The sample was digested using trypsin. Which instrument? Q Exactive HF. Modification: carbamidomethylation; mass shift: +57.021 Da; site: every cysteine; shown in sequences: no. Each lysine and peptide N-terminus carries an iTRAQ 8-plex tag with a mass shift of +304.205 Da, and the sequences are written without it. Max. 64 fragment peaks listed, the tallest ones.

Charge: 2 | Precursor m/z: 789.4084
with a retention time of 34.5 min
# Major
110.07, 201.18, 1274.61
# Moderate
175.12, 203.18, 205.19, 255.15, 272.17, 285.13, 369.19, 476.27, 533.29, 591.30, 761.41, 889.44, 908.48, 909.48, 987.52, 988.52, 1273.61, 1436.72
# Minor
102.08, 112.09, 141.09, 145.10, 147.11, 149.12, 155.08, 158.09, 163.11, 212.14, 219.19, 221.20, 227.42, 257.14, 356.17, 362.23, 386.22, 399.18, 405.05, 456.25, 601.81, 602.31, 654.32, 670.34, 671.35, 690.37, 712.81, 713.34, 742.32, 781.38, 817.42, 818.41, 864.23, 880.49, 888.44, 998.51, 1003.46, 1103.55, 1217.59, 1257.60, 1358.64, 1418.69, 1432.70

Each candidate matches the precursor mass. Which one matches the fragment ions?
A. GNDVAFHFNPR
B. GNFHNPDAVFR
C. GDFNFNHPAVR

Option: A; peptide: GNDVAFHFNPR.

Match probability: 99%
Assigned peaks: 110.07 imm(H) | 112.09 imm(R-NH3) | 158.09 y1-NH3 | 175.12 y1 | 255.15 y2-NH3 | 272.17 y2 | 356.17 internal-AFH | 362.23 b1 | 369.19 y3-NH3 | 386.22 y3 | 399.18 internal-HFN | 476.27 b2 | 533.29 y4 | 591.30 b3 | 670.34 y5 | 690.37 b4 | 761.41 b5 | 817.42 y6 | 888.44 y7 | 908.48 b6 | 909.48 b6 iso1 | 987.52 y8